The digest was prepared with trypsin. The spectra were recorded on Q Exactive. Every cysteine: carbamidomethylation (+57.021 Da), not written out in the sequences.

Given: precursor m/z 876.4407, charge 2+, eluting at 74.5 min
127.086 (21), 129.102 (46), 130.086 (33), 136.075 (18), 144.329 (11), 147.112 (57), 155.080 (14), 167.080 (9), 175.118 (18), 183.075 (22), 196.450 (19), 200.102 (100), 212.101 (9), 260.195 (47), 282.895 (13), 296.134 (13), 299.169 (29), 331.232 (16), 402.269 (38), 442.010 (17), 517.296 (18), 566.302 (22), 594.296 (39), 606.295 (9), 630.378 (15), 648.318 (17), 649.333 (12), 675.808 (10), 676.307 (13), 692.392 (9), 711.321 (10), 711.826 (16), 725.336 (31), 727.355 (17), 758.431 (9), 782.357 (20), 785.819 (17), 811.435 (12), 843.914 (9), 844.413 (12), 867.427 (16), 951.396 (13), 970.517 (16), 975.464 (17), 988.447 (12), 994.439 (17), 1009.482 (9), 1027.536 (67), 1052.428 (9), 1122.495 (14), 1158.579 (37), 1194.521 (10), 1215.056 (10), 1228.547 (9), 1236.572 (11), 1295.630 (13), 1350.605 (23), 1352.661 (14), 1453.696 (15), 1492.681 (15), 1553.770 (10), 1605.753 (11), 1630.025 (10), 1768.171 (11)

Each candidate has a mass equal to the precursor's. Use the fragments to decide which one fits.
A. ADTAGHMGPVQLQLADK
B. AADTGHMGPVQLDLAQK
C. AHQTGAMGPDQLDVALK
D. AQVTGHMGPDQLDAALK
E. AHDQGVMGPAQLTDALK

D fits best.

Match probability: 0.99
Annotated peaks:
int. GP-CO	127.09
y1-H2O	129.10
y1-NH3	130.09
y1	147.11
int. GP	155.08
b2-NH3	183.08
b2	200.10
y2	260.20
int. TGH	296.13
b3	299.17
y3	331.23
y4	402.27
y5	517.30
a6	566.30
b6	594.30
y6	630.38
y12^2	648.32
b13^2	675.81
b13^2 iso1	676.31
b14^2	711.32
b14^2 iso1	711.83
b7	725.34
y14^2	727.36
y7	758.43
b8	782.36
parent-H2O^2	867.43
y9	970.52
b10	994.44
y10	1027.54
b11	1122.50
y11	1158.58
y12	1295.63
b13	1350.61
y13	1352.66
y14	1453.70
b15	1492.68
b16	1605.75